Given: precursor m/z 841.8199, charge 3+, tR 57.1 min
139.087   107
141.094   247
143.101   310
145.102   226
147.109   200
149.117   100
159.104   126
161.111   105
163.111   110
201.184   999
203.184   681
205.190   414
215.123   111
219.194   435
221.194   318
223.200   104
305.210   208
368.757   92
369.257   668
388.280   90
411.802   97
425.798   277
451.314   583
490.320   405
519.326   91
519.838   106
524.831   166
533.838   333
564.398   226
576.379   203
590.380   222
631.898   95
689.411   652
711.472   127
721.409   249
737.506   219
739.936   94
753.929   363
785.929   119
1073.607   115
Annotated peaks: 369.257 b1++, 451.314 y1+, 490.320 b3++, 533.838 b4++, 425.798 b2++, 721.409 b7++, 564.398 y2+, 590.380 b5++, 737.506 b1+, 305.210 whole tag, 524.831 b4-H2O++, 711.472 y3+, 785.929 b8++
Shortlist:
1. (itraq8)-K(itraq8)IESLM(ox)DEIEFLK(itraq8) | 99%
Calculated mass: 2522.4434 Da
Mass error: -2.2 ppm
Share of listed intensity explained: 37%
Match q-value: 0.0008
Protein match: Peripherin (Prph, P21807)
Stretches of unproven order: M6-D7, I9-E10

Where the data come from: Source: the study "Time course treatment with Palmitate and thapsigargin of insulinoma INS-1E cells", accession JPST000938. The biological material was derived from Rattus rattus. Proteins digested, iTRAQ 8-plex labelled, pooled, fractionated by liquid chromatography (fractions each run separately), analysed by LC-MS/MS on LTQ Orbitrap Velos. Conditions of this sample: material: INS-1E insulinoma cells; strain: INS-1E. Proteolysis was carried out with trypsin. The fragmentation method was HCD, and the measurements were made on LTQ Orbitrap Velos.